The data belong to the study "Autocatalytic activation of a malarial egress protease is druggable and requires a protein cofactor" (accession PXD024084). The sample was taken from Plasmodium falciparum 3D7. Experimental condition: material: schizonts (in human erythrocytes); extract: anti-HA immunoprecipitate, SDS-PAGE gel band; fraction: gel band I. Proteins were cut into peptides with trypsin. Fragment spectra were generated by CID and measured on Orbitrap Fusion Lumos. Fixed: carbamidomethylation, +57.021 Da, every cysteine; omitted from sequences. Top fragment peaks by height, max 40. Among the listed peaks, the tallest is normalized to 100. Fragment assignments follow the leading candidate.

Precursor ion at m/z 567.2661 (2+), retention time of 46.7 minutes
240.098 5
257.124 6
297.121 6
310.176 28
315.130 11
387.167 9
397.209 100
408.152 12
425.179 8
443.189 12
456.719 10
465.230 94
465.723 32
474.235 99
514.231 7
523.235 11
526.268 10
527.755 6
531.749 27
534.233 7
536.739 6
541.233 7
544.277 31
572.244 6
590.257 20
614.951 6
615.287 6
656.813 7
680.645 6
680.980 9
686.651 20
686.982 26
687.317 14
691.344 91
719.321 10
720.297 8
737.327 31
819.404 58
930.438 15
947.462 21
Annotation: 310.176 -> y2+ | 397.209 -> y3+ | 544.277 -> y4+ | 691.344 -> y5+ | 819.404 -> y6+ | 947.462 -> y7+ | 474.235 -> y7++ | 531.749 -> y8++ | 315.130 -> b3+ | 443.189 -> b4+ | 590.257 -> b5+ | 737.327 -> b6+ | 526.268 -> y4-H2O+ | 930.438 -> y7-NH3+ | 465.230 -> y7-H2O++ | 465.723 -> y7-NH3++ | 523.235 -> y8-NH3++ | 297.121 -> b3-H2O+ | 425.179 -> b4-H2O+ | 572.244 -> b5-H2O+ | 719.321 -> b6-H2O+ | 720.297 -> b6-NH3+ | 257.124 -> internal-QQ
Assignment: AN(deam)QQFFSYK, 99%
PTMs: deamidation on N2
Calculated monoisotopic mass: 1132.5189 Da
Precursor error: -1.1 ppm
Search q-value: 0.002
Protein: Merozoite surface protein MSA180 (PF3D7_1014100, Q8IJQ4)
Location: 1406-1414
Protein's organism: Plasmodium falciparum
Neutral mass: 1132.518 Da
Residues the ladder does not order: Y8-K9